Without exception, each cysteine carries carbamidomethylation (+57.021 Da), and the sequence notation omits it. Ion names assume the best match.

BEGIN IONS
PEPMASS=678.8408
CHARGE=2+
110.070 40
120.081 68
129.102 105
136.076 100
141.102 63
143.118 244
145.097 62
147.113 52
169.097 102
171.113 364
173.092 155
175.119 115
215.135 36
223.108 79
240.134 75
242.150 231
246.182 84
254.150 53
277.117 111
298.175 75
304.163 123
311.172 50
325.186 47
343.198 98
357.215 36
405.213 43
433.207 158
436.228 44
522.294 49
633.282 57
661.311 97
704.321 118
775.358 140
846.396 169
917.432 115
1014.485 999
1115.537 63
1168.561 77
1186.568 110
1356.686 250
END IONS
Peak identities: y1 175.119, y2 304.163, y3 433.207, y5 633.282, y6 704.321, y7 775.358, y8 846.396, y9 917.432, y10 1014.485, y11 1115.537, y12 1186.568, b2 171.113, b3 242.150, b4 343.198, y12-H2O 1168.561, b4-H2O 325.186, a2 143.118, internal PA-CO 141.102, internal AT-CO 145.097, internal PA 169.097, internal AT 173.092, internal PAA 240.134, internal PAAA 311.172
Candidate sequences:
1) AVATPAAAAAEEER, almost certain, 99%
Mods: none
Elemental formula: C56H93N17O22
Theoretical neutral mass: 1355.6681 Da
Error: -0.8 ppm
Explained intensity: 74%
Bonds covered: 11 of 13
From protein: Large neutral amino acids transporter small subunit 1 (Slc7a5, Q9Z127)

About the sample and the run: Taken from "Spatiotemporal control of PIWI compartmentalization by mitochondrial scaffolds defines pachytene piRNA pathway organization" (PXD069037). Sample organism: Mus musculus. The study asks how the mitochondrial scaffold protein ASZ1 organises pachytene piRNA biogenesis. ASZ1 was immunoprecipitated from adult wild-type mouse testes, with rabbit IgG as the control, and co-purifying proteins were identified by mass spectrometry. The sample: material: testis; genotype: wild type; time: adult; extract: immunoprecipitate. Digestion was done with trypsin. Source instrument: Q Exactive. Note that fragments of known charge are reported as if singly charged.